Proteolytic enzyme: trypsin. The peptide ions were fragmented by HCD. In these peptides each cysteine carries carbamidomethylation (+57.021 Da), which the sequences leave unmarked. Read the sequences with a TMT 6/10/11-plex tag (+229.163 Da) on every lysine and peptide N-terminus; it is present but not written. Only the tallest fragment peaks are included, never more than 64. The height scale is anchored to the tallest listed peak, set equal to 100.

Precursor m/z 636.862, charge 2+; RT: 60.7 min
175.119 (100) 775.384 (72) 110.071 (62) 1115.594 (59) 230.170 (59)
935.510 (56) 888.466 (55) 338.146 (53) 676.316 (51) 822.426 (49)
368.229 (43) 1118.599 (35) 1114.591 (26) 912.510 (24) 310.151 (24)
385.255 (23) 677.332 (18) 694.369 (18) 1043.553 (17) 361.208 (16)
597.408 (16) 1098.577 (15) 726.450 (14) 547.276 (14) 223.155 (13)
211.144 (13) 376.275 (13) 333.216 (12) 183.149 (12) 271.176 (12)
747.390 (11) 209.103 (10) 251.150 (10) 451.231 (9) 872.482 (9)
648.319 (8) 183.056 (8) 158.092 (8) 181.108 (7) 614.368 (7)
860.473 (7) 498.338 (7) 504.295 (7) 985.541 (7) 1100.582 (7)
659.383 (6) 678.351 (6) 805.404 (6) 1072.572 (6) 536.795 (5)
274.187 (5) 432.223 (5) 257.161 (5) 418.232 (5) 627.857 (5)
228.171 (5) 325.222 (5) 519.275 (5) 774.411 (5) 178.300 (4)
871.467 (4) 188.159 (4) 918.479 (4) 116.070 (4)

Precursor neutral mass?
The calculation (m/z − 1.00728) × 2 returns 1271.709 Da.

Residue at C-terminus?
Arginine, R.

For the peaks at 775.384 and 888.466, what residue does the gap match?
A residue mass of 113.084, that of leucine or isoleucine (L/I), matches the observed gap of 113.082.

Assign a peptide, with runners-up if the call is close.
MGEEVIPLR
How sure: almost certain

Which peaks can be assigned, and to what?
y1-NH3 at 158.092, y1 at 175.119, internal IP-CO at 183.149, internal IP at 211.144, whole tag at 230.170, y2-NH3 at 271.176, a1 at 333.216, b1 at 361.208, y3-NH3 at 368.229, y3 at 385.255, b2 at 418.232, y4 at 498.338, a3 at 519.275, b3 at 547.276, y5 at 597.408, p-H2O(2+) at 627.857, a4 at 648.319, b4 at 676.316, y6 at 726.450, a5 at 747.390, b5 at 775.384, a6 at 860.473, b6 at 888.466, y8 at 912.510

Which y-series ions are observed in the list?
y1, y3, y4, y5, y6 and y8.

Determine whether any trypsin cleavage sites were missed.
No site was missed.

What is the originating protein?
La-related protein 7 (LARP7, Q4G0J3, Homo sapiens), residues 369 to 377 (other genes whose proteins hold it: 2).

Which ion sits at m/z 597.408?
That peak, m/z 597.408, is y5: the last 5 residues (VIPLR), charge 1+.